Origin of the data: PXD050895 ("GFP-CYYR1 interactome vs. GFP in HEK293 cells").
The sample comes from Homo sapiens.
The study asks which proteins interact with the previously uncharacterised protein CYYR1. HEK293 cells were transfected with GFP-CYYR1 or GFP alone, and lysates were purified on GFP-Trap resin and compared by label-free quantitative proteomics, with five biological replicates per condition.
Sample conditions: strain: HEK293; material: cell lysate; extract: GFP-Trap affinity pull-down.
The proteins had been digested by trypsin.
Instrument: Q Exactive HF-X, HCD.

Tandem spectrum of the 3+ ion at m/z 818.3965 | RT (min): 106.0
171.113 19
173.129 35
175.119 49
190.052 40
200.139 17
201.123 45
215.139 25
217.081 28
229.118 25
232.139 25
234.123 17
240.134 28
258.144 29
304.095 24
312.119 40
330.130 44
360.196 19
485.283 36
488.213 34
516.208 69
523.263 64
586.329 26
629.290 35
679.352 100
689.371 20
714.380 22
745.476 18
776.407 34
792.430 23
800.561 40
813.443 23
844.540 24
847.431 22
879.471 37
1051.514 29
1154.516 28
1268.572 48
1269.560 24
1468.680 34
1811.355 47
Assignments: [(175.12, "y1"), (232.14, "y2"), (360.20, "y3"), (523.26, "y4"), (679.35, "y6"), (792.43, "y7"), (879.47, "y8"), (1051.51, "y10"), (1154.52, "y11"), (1268.57, "y12"), (1468.68, "y14"), (330.13, "b3"), (516.21, "b4"), (629.29, "b5"), (312.12, "b3-H2O"), (488.21, "a4"), (171.11, "int. LG"), (173.13, "int. SI-CO"), (201.12, "int. SI"), (217.08, "int. TD"), (240.13, "int. LGS-H2O"), (258.14, "int. LGS")]
Best match: [Acetyl]-ATDWLGSIVSINCGDSLGVYQGR (99%)
PTMs: acetylation on the N-terminus
Calculated monoisotopic mass: 2452.1693 Da
Precursor mass error: -0.7 ppm
Explained intensity: 64%
Bonds covered: 14 of 22
From protein: Enhancer of mRNA-decapping protein 3 (EDC3, Q96F86)
Taxon: Homo sapiens